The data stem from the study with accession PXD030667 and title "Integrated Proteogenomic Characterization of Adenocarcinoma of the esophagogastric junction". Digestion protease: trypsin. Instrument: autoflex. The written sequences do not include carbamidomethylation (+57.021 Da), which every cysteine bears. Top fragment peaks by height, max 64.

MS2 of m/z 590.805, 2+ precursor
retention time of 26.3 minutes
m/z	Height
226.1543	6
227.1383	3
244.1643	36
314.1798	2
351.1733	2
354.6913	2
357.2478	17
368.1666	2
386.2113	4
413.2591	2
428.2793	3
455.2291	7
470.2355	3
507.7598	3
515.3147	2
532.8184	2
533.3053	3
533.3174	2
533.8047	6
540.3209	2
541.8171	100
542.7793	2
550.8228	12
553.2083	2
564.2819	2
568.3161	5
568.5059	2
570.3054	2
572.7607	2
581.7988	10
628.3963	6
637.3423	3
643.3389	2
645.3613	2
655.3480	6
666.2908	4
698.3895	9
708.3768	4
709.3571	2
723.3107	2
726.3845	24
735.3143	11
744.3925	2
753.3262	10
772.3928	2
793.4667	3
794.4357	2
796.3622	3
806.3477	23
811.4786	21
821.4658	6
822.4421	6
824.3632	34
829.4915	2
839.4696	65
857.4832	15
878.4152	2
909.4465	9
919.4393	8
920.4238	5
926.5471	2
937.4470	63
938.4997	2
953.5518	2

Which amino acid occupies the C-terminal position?
K (lysine).

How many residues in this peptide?
10 residues long.

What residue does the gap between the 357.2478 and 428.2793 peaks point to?
Between the peaks lies a gap of 71.0315, matching alanine (A), for which the residue mass is 71.0371.

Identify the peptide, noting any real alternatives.
RTQS(+79.97)LSALPK 0.98

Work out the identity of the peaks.
226.1543 y2-H2O; 227.1383 y2-NH3; 244.1643 y2; 357.2478 y3; 368.1666 b6-H2O++; 386.2113 b3; 428.2793 y4; 455.2291 b4-H3PO4; 515.3147 y5; 541.8171 p-H3PO4++; 553.2083 b4; 568.3161 b5-H3PO4; 581.7988 p-H2O++; 628.3963 y6; 655.3480 b6-H3PO4; 666.2908 b5; 726.3845 b7-H3PO4; 735.3143 b6-H2O; 753.3262 b6; 796.3622 a7; 806.3477 b7-H2O; 824.3632 b7; 839.4696 b8-H3PO4; 909.4465 a8; 919.4393 b8-H2O; 920.4238 b8-NH3; 937.4470 b8

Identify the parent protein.
Protein capicua homolog (CIC, Q96RK0), residues 1079 to 1088.

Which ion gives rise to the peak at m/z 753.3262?
The peak at m/z 753.3262 is b6: the first 6 residues (RTQSLS), charge 1+.

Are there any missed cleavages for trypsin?
Yes; the enzyme missed 1, after R1.

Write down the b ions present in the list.
b3, b4, b5, b6, b7 and b8.